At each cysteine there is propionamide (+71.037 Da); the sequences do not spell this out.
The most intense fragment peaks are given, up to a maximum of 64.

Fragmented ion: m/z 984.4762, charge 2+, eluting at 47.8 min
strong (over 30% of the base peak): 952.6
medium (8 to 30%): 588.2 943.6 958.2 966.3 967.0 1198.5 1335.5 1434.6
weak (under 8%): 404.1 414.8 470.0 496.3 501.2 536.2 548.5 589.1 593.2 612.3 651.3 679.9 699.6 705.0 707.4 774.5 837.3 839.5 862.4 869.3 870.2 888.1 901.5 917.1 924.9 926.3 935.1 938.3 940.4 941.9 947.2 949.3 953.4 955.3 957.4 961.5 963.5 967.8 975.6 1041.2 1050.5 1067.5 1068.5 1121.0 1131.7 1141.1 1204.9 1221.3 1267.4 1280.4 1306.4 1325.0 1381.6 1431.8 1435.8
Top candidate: AM(+15.99)DSIVHMTQHISPTQR (0.99)
Modifications: oxidation on M2; Calculated monoisotopic mass: 1966.9353 Da; Matched intensity: 25%; Backbone bonds with an ion: 9 of 16; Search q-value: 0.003; Source protein: Acetyl-CoA carboxylase 1 (Acaca, Q5SWU9); Neutral mass: 1966.938 Da; Termini: one end was not made by the enzyme; Residues whose order the peaks leave open: A1-I5, Q10-H11, T15-R17
Marked peaks:
404.1,y(3)
501.2,y(4)
588.2,y(5)
589.1,y(5) isotope
901.5,b(8)
966.3,y(8)
1050.5,y(9)-17
1067.5,y(9)
1068.5,y(9) isotope
1198.5,y(10)
1267.4,b(11)
1335.5,y(11)
1434.6,y(12)
1435.8,y(12) isotope

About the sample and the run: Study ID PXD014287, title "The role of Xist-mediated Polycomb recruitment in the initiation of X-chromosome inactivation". This sample is of Mus musculus origin. Experimental condition: strain: male embryonic stem cells, Xist-TetOP; material: differentiating embryonic stem cells; treatment: doxycycline (Xist induction); dose: 1.5 µg/ml; time: day 3 of differentiation; medium: LIF withdrawal differentiation medium (DMEM, 10% FBS); extract: Xist ChIRP pull-down, SDS-PAGE separated. The enzyme used for digestion was trypsin. MS used: LTQ Orbitrap Velos. Fragments were measured at unit resolution, so match them within 0.5 m/z.